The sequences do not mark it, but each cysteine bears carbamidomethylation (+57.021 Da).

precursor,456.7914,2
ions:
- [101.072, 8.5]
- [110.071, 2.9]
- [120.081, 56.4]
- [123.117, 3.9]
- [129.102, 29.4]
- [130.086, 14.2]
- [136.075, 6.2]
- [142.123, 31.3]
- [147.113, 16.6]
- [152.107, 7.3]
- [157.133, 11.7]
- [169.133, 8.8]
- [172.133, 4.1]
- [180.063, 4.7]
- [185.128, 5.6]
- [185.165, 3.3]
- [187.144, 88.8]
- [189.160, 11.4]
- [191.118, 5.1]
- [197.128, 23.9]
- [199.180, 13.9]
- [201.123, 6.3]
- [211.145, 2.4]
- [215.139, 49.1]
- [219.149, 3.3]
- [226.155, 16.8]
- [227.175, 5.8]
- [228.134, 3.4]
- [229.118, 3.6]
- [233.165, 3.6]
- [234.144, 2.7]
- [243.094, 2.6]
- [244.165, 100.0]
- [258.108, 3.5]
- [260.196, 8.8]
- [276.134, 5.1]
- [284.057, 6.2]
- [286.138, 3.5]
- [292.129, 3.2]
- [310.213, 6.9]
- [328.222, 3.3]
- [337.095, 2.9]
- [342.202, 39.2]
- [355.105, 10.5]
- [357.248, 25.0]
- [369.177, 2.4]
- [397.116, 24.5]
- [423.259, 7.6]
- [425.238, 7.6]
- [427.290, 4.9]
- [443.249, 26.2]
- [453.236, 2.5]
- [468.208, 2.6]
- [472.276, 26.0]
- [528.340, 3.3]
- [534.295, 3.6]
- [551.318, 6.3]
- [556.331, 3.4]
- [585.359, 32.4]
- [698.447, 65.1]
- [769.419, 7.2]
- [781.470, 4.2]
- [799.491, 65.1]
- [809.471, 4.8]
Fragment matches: 147.11: y1, 244.17: y2, 357.25: y3, 472.28: y4, 585.36: y5, 698.45: y6, 799.49: y7, 215.14: b2, 328.22: b3, 556.33: b5, 129.10: y1-18, 130.09: y1-17, 226.16: y2-18, 197.13: b2-18, 310.21: b3-18, 187.14: a2, 528.34: a5, 199.18: int LI-28, 201.12: int ID-28, 211.15: int LP, 227.18: int LI, 229.12: int ID, 342.20: int LID, 443.25: int TLID
Possible sequences:
1. ITLIDLPK: 99%
PTMs: none | Matched intensity: 68% | Source protein: Alpha-2 macroglobulin-like protein (a2m2e, B8QSI4) | Protein positions: 344-351 | Taxon: Danio rerio | Residues the ladder does not order: none

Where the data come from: The sample material stems from Danio rerio. The sample: material: larval heads. Proteins were proteolysed with trypsin. Instrument of acquisition: Q Exactive. Where isotope peaks gave a fragment's charge, it was converted to its singly charged m/z.